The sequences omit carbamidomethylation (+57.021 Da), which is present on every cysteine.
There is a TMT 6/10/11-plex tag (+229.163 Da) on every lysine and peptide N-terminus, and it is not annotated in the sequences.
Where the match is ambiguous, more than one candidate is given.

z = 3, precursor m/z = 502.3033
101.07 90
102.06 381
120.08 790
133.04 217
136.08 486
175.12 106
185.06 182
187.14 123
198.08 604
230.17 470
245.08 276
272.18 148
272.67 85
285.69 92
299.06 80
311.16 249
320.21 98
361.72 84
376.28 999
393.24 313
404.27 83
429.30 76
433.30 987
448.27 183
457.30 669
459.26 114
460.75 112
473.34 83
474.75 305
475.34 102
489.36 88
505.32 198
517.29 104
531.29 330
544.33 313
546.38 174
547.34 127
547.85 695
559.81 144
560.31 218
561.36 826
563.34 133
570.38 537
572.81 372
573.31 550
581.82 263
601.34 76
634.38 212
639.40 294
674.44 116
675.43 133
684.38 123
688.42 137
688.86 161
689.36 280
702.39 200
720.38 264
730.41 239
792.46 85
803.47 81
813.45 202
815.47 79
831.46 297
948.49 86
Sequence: GGLLCTLQGK
Certainty: 0.99
Other candidates: none
PTMs: only the fixed ones
Theoretical neutral mass: 1503.8849 Da
Explained intensity: 38%
From protein: Glycosylphosphatidylinositol anchor attachment 1 (Gpaa1, F7EVW7)
Protein positions: 262-271
Species: Rattus norvegicus
Order not shown by the fragments: G1-L3
Peak labels: y1 +K = 376.28, y2 +G = 433.30, y3 +Q = 561.36, y4 +L = 674.44, b3 +GGL = 457.30, b4 +L = 570.38, b5 +C = 730.41, b6 +T = 831.46, y3-NH3 = 544.33, y3-NH3^2+ = 272.67, y9-NH3^2+ = 601.34, b6-H2O = 813.45, a3 = 429.30, a6 = 803.47, immonium Q = 101.07, immonium C(cam) = 133.04, intact tag = 230.17

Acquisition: Source species: Rattus norvegicus. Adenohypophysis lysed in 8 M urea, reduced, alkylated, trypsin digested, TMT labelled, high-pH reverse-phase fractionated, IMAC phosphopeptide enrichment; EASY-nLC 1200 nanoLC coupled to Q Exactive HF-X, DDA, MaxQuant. Sample conditions: material: adenohypophysis; multiplexed conditions: negative control and GnRH (gonadorelin) treated. Enzymatic digestion was performed using trypsin. Precursor fragmentation: HCD.